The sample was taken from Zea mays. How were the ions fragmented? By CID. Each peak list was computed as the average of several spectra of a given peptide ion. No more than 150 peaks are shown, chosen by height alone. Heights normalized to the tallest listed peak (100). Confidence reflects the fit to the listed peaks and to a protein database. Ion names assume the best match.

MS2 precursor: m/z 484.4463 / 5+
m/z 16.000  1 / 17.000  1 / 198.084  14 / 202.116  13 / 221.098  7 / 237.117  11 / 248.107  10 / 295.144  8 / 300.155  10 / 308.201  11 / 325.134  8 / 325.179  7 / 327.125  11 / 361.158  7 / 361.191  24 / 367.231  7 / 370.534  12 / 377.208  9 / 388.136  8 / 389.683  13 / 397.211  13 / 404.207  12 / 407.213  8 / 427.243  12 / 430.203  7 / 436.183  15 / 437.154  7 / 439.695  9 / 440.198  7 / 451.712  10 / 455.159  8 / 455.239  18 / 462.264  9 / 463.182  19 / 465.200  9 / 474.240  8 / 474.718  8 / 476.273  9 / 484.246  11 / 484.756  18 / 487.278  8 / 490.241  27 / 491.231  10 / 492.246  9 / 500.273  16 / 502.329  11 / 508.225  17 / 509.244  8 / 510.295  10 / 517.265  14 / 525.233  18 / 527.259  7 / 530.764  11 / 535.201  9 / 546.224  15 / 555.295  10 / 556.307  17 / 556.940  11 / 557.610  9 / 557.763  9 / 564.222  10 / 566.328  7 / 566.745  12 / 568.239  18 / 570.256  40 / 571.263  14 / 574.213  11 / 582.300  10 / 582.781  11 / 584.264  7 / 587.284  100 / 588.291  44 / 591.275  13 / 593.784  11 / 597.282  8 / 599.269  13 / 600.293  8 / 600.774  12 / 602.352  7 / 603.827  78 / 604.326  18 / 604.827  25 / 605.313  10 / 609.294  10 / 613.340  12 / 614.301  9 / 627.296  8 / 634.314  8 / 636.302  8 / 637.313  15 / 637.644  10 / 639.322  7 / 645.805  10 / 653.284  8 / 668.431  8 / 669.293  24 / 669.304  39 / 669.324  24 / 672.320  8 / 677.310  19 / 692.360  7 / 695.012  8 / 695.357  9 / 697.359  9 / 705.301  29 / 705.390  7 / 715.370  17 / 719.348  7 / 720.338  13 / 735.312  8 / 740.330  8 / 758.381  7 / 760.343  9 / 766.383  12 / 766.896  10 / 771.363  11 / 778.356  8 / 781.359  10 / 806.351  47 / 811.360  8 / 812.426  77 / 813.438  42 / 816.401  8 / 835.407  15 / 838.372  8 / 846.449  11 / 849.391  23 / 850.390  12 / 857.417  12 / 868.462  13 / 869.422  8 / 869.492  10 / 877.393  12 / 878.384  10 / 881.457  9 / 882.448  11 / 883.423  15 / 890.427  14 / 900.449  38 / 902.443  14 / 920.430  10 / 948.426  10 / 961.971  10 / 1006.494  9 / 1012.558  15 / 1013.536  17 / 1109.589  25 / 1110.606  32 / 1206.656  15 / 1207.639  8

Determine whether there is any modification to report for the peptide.
No modification to report.

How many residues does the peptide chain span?
Number of residues: 21.

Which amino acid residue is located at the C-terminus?
R, arginine.

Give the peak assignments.
361.191 y2, 490.241 y3, 587.284 y4, 715.370 y5, 812.426 y6, 1012.558 y8, 1109.589 y9, 555.295 y9^2, 370.534 y9^3, 1206.656 y10, 603.827 y10^2, 492.246 y12^3, 766.383 y13^2, 556.940 y14^3, 1006.494 y17^2, 695.012 y18^3, 508.225 b5, 760.343 b14^2, 570.256 y4-17, 697.359 y5-18, 881.457 y7-18, 882.448 y7-17, 890.427 y15-18^2, 869.422 b8-18, 237.117 a2, 455.159 internal-EHGM, 463.182 internal-HGMH, 571.263 y4-17 13C, 588.291 y4 13C, 604.326 y10^2 13C, 604.827 y10^2 13C2, 695.357 y18^3 13C, 766.896 y13^2 13C, 813.438 y6 13C, 1110.606 y9 13C

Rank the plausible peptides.
YTAATLEHGMHPPISPKPEWR [99%]

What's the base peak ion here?
m/z 587.284 is y4: the last 4 residues (PEWR), charge 1+.